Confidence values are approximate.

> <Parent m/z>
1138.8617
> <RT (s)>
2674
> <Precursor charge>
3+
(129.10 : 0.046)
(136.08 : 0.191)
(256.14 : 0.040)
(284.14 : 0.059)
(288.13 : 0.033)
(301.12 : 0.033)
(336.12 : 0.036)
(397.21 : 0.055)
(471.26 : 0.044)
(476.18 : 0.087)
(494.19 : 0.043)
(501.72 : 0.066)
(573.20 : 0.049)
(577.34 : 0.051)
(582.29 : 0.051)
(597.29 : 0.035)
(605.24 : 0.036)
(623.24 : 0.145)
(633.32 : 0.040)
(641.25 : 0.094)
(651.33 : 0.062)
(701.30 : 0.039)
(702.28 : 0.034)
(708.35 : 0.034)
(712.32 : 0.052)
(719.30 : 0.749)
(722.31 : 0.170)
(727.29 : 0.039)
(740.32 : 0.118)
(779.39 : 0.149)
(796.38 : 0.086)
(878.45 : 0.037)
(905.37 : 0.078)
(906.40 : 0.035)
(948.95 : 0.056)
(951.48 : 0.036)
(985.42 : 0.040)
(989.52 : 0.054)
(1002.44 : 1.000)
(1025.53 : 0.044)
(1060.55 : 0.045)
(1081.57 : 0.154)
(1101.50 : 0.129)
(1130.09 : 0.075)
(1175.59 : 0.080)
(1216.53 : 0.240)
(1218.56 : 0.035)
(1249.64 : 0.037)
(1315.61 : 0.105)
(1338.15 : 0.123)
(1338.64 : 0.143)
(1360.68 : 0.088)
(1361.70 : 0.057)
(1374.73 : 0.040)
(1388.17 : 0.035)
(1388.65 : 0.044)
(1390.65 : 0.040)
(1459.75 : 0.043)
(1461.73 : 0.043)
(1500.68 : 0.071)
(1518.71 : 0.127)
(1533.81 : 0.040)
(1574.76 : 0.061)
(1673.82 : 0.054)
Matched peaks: [(129.10, "y(1)-H2O"), (136.08, "imm. Y"), (256.14, "int PW-CO"), (284.14, "int PW"), (301.12, "int DGQ"), (336.12, "b(3)"), (397.21, "int PLAD"), (476.18, "b(5)-H2O"), (494.19, "b(5)"), (501.72, "y(8)(2+)"), (573.20, "int PCNEE"), (582.29, "int PLADGQ"), (623.24, "b(6)-H2O"), (641.25, "b(6)"), (651.33, "int PCLHTV"), (701.30, "y(6)-H2O"), (702.28, "y(6)-NH3"), (719.30, "y(6)"), (722.31, "b(7)-H2O"), (727.29, "int PWPCNE"), (740.32, "b(7)"), (905.37, "y(7)"), (948.95, "y(17)(2+)"), (985.42, "y(8)-NH3"), (1002.44, "y(8)"), (1101.50, "y(9)"), (1216.53, "y(10)"), (1315.61, "y(11)"), (1388.17, "b(27)-H2O(2+)"), (1388.65, "b(27)-NH3(2+)"), (1390.65, "b(13)"), (1500.68, "y(13)"), (1518.71, "b(15)")]
Interpretation: DGYGTFVPCLHTVGAPLADGQVDVPWPCNEEK (0.90)
PTMs: none
Precursor mass error: -1.9 ppm
Explained intensity: 69%
Protein's organism: Akkermansia muciniphila
Neutral mass: 3413.563 Da

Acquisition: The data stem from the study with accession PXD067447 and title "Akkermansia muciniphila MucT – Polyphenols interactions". The biological material was derived from Akkermansia muciniphila ATCC BAA-835. Experimental condition: strain: MucT (ATCC BAA-835); material: cells; medium: basal medium; treatment: vehicle control; time: 12 h. Digested with trypsin. Run on Orbitrap Exploris 480, fragmented with HCD.